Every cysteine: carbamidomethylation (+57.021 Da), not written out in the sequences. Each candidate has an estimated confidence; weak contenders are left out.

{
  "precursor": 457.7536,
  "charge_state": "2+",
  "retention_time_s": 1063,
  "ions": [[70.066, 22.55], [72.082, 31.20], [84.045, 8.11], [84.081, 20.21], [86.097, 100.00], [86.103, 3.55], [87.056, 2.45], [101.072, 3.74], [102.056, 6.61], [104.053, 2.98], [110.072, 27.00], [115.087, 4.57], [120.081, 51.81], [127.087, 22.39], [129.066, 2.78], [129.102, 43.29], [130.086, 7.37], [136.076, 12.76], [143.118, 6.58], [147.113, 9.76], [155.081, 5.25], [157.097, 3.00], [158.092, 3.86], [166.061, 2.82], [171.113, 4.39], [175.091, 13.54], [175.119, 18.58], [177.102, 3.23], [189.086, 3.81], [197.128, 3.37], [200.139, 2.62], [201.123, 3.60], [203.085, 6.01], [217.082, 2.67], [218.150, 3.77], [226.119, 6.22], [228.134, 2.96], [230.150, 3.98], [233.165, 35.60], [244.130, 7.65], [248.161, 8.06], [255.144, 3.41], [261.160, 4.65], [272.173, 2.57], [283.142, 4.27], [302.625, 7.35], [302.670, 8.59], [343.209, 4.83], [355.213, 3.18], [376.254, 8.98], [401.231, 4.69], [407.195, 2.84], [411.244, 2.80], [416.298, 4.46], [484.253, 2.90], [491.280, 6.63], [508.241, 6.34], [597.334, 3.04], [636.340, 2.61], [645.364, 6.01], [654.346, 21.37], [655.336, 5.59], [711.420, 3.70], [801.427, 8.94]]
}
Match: LFYDKTK
Confidence in the match: 99%
Elemental formula: C44H67N9O12 | Mass error: +1.9 ppm | Matched intensity: 55% | Backbone bonds with an ion: 6 of 6 | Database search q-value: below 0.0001 | Measured neutral mass: 913.493 Da
Ions assigned: 86.097: imm(L/I); 120.081: imm(F); 129.102: y1-H2O; 233.165: a2; 654.346: y5; 84.081: imm(K-NH3); 136.076: imm(Y); 147.113: y1; 376.254: y3; 801.427: y6; 248.161: y2; 244.130: internal DK; 130.086: y1-NH3; 491.280: y4; 508.241: internal YDKT; 261.160: b2; 230.150: y2-H2O; 407.195: internal YDK; 636.340: y5-H2O

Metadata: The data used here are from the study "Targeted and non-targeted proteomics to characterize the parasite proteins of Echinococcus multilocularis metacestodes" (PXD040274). Species of origin: Echinococcus multilocularis. Conditions of this sample: material: metacestode vesicle tissue; method: nanoLC C18, Q Exactive, data-dependent label-free. The proteins underwent trypsin digestion. Fragmented by HCD.